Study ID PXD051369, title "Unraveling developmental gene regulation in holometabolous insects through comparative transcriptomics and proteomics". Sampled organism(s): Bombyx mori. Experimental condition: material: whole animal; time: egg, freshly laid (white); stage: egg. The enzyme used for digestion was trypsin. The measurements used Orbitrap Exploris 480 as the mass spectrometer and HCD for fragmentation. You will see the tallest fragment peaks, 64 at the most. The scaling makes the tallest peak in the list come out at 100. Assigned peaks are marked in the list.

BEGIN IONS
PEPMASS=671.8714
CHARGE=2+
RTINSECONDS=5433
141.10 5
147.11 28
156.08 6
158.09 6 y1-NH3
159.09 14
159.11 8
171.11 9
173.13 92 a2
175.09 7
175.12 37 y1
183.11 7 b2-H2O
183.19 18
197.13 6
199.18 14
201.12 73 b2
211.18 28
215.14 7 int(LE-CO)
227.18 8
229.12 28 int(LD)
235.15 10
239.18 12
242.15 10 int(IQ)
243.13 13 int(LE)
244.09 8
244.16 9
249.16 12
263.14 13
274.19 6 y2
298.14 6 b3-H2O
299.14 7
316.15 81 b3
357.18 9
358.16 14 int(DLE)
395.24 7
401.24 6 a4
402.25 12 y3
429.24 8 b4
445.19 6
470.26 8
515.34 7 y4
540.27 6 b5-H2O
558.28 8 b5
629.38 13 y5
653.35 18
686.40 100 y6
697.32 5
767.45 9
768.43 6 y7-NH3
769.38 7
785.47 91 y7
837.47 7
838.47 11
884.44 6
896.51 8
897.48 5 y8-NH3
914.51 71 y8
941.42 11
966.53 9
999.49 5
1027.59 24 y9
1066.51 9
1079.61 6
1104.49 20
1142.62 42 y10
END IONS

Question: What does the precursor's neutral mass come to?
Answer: It is 1341.728 Da, since (m/z − 1.00728) × 2 gives that value.

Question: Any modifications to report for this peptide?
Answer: No.

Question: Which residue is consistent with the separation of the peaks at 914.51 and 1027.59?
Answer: With a residue mass of 113.08, leucine or isoleucine (L/I) matches the gap of 113.08.

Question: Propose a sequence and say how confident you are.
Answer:
* SLDLEVGNIQVR, confident, 99%

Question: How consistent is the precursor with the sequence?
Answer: Using the theoretical m/z of 671.8699, one obtains an error of +2.2 ppm.

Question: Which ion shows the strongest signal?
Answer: The signal at m/z 686.40 is annotated y6: the last 6 residues (GNIQVR), charge 1+.

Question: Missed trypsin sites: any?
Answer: No.

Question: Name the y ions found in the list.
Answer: y1, y2, y3, y4, y5, y6, y7, y8, y9 and y10.